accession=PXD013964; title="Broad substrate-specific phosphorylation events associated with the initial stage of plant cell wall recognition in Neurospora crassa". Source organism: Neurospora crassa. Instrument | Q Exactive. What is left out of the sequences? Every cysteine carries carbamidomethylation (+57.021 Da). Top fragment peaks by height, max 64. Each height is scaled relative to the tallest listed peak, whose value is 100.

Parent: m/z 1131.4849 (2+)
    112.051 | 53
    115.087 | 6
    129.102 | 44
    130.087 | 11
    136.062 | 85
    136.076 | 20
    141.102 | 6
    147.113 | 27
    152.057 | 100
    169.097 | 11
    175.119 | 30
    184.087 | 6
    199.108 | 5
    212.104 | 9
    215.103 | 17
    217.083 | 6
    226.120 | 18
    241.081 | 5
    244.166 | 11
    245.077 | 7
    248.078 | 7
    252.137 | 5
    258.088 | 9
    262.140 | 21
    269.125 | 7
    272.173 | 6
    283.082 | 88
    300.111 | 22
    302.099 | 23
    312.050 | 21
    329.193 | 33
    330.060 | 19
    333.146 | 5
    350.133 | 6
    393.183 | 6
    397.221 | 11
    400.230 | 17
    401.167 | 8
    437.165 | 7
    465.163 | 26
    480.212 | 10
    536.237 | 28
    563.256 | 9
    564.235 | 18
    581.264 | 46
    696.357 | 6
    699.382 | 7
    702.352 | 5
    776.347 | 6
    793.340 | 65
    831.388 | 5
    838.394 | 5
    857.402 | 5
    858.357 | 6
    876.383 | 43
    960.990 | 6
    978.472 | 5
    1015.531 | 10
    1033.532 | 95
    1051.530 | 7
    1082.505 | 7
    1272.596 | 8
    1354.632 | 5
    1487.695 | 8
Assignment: VDEGYISQGPNKT(+79.97)PDTSMDK 0.98
Modifications: phosphorylation on T13 | Elemental formula: C91H145N24O39PS | Matched intensity: 38% | Bonds covered: 9 of 19 | Precursor neutral mass: 2260.955 Da
Marked peaks:
y7 793.34
y5 581.26
y1-H2O 129.10
y8-H3PO4 876.38
a5 536.24
y1 147.11
int(DEGY) 465.16
int(DEG) 302.10
y2 262.14
immonium Y 136.08
b5 564.24
b2 215.10
y1-NH3 130.09
int(GPNK) 397.22
y4 480.21
y5-H2O 563.26
b4 401.17
y14-H3PO4 1487.70
y12-H3PO4 1272.60
p-H3PO4++ 1082.51
int(GPN) 269.13
int(EGY) 350.13
y3 393.18